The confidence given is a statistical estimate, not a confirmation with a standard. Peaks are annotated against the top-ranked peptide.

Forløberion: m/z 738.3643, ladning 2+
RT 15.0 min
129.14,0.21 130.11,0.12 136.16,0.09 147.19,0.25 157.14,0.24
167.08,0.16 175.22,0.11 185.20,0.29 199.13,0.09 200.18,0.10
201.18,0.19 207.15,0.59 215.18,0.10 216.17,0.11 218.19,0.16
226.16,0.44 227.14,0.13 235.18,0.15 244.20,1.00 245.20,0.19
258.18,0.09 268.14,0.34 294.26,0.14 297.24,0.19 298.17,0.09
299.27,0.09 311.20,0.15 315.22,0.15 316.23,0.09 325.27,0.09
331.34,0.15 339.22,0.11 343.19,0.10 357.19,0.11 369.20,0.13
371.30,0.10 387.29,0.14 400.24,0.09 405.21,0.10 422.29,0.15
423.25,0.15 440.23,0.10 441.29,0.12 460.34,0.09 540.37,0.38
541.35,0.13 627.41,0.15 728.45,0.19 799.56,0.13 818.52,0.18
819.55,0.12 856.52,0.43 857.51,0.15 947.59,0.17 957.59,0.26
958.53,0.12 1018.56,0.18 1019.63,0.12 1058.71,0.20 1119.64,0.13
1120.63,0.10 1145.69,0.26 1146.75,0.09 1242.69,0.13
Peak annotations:
m/z 129.14: y1-H2O
m/z 147.19: y1
m/z 200.18: y2-H2O
m/z 201.18: y2-NH3
m/z 216.17: a2
m/z 218.19: y2
m/z 226.16: b2-H2O
m/z 244.20: b2
m/z 331.34: y3
m/z 339.22: b3-H2O
m/z 357.19: b3
m/z 440.23: b4-H2O
m/z 441.29: b4-NH3
m/z 460.34: y4
m/z 818.52: y7
m/z 819.55: y7+i
m/z 947.59: y8
m/z 1018.56: y9
m/z 1019.63: y9+i
m/z 1119.64: y10
m/z 1120.63: y10+i
m/z 1145.69: b10
m/z 1146.75: b10+i
Proposed sequence: ENLTAEEQTEIAK (confidence 99%)
Mods: none; Calculated mass: 1474.7151 Da; Mass error: -0.7 ppm; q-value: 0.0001; Protein match: Uncharacterized protein LOC102655284 (LOC102655284, A0A7M7GZY7); Residues: 122-134; Species: Apis mellifera; Measured neutral mass: 1474.714 Da; Stretches of unproven order: E1-N2, E7-T9

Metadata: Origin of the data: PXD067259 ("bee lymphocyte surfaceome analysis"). The sample material stems from Apis mellifera. Sample conditions: material: hemocytes; extract: cell-surface tryptic shaving peptides. Digestion enzyme: trypsin. MS2 spectra: HCD, acquired on Orbitrap Exploris 240. The fragment scans are low resolution (about ±0.5 m/z).